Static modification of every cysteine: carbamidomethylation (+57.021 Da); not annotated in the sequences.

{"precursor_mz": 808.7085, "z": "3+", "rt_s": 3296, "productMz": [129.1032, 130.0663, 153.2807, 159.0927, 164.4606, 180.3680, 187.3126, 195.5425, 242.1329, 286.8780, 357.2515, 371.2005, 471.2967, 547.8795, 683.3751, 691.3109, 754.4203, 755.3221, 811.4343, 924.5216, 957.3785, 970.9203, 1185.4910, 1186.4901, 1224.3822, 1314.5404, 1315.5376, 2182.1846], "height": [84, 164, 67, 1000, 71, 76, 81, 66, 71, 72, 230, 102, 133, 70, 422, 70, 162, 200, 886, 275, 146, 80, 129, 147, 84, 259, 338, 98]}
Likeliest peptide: TCHENISDLDEWLGAPDNPLK
Confidence: almost certain
Elemental formula: C104H158N28O37S; Error: -1.1 ppm; Backbone bonds with an ion: 10 of 20; Source protein: Atlastin-like (LOC113504945, A0A7E5WSI4); Residues: 73-93; Taxon: Trichoplusia ni; Precursor neutral mass: 2423.104 Da; Residues the ladder does not order: T1-I6, S7-D8, L9-D10, P16-D17, P19-K21
Interpreted peaks: immonium W = 159.0927; y8 = 811.4343; y6 = 683.3751; b11 isotope = 1315.5376; y9 = 924.5216; b11 = 1314.5404; y3 = 357.2515; b6 = 755.3221; y7 = 754.4203; b10 isotope = 1186.4901; b8 = 957.3785; y4 = 471.2967; b10 = 1185.4910; y1-H2O = 129.1032

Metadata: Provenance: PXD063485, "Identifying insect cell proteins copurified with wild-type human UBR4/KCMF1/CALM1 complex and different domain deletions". Sample origin: Trichoplusia ni. Recorded for this sample: strain: High Five cells; material: purified recombinant human UBR4/KCMF1/CALM1 complex with copurified insect proteins; extract: HisTrap affinity and size-exclusion purification. enzyme=trypsin. Mass spectrometer Orbitrap Exploris 480, fragmentation HCD.